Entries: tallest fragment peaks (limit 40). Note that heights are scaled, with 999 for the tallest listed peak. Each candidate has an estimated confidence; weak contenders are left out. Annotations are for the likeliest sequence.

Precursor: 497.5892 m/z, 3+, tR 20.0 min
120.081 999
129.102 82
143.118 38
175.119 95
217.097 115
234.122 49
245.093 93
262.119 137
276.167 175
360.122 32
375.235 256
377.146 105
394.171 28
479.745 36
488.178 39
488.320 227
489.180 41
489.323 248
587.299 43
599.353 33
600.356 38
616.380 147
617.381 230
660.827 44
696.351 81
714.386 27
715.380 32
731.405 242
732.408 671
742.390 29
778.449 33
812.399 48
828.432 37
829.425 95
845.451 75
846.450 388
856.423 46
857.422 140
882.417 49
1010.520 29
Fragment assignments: 882.417 y7 | 1010.520 y8 | 587.299 y9²⁺ | 660.827 y10²⁺ | 696.351 y11²⁺ | 129.102 y1-H2O | 143.118 a2 | 120.081 imm. F
Best hit: VAFYKFDEKESK - 90%
Monoisotopic mass: 1489.7453 Da; Error: +0.3 ppm; Intensity explained: 26%; Bonds covered: 5 of 11; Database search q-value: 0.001; Protein: Dipeptidyl-peptidase IV (Celly_3275, F0RF75); Taxon: Cellulophaga lytica
Probable co-eluting peptide: FNDQLVTR, 2+, precursor 496.76. Ions: 175.119 y1 | 262.119 b2 | 276.167 y2 | 375.235 y3 | 377.146 b3 | 488.320 y4 | 616.380 y5 | 731.405 y6 | 845.451 y7

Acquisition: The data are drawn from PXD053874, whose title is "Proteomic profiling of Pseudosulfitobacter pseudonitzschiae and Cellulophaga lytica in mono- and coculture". The study covers Cellulophaga lytica and Pseudosulfitobacter pseudonitzschiae. The study examines how coculture on agar affects the proteomes of the marine bacteria Pseudosulfitobacter pseudonitzschiae SW and Cellulophaga lytica PlyA2, which interact through microbial hitchhiking. Monocultures of each strain and cocultures were grown on rich marine agar, with four biological replicate plates per condition, and analysed by label-free shotgun proteomics. The protease here was trypsin. Fragment spectra were generated by HCD and measured on Orbitrap Exploris 480.